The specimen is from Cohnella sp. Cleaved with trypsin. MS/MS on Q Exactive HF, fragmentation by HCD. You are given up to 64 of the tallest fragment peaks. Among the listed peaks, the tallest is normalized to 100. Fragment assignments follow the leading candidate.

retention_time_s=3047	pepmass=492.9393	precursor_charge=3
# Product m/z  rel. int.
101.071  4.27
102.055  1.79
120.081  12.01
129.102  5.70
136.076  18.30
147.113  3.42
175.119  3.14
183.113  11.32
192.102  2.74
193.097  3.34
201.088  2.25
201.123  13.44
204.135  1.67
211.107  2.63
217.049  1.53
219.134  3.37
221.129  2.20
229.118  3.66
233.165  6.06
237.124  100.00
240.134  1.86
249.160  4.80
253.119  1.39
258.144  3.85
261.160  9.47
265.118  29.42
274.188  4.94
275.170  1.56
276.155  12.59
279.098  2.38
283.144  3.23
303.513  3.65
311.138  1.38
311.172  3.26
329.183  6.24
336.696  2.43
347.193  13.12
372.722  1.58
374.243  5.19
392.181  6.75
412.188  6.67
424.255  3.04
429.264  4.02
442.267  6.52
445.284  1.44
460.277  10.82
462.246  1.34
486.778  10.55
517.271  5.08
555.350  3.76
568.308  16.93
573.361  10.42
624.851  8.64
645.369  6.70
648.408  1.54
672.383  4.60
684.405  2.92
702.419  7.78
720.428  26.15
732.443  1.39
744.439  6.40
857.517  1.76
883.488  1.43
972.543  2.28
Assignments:
- y1, 175.119
- y2, 274.188
- y4, 517.271
- y5, 645.369
- y6, 744.439
- y6^2, 372.722
- y7, 857.517
- y7^2, 429.264
- y8, 972.543
- y8^2, 486.778
- y9^2, 568.308
- y10^2, 624.851
- b2, 229.118
- b2-H2O, 211.107
- a1, 102.055
- a2, 201.123
- LYD internal, 392.181
- imm. Y, 136.076
ID: EVLYDIVKNEVR
Assignment confidence: very strong
Lower-ranked matches: none in contention
Modified residues: none | Chemical formula: C66H109N17O21 | Error: -1.6 ppm | Share of listed intensity explained: 25% | Precursor neutral mass: 1475.796 Da